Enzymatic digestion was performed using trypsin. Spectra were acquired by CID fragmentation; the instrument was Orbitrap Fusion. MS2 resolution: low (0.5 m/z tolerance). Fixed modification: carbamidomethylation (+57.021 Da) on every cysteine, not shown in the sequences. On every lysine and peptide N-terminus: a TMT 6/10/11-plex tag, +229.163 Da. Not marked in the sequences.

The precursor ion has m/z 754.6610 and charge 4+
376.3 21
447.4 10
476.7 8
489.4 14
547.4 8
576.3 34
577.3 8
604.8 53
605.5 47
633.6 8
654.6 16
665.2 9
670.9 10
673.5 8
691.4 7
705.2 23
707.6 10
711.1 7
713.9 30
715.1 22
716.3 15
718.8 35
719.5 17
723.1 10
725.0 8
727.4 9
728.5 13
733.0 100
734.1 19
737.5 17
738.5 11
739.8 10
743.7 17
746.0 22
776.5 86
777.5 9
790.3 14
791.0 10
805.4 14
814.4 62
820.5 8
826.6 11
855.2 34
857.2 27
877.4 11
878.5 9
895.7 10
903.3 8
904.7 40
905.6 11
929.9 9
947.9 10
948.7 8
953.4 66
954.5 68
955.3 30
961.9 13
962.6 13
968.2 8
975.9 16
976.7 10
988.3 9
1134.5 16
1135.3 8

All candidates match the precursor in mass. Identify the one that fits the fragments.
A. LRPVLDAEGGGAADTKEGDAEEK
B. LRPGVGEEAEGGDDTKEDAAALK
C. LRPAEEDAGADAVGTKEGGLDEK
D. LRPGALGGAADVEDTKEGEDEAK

D = LRPGALGGAADVEDTKEGEDEAK. b and y ions with a match: 12 for A, 5 for B, 8 for C and 26 for D.

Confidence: 99%
Fragment matches:
733.0	b18+++ or y9++
776.5	b14++
814.4	b20+++
604.8	b11++
904.7	y12++
718.8	b13++
855.2	y11++
576.3	y3
713.9	b17+++
376.3	y1
654.6	b12++
961.9	y13++
877.4	y6
447.4	y2
577.3	y3 isotope
547.4	b10++
691.4	y4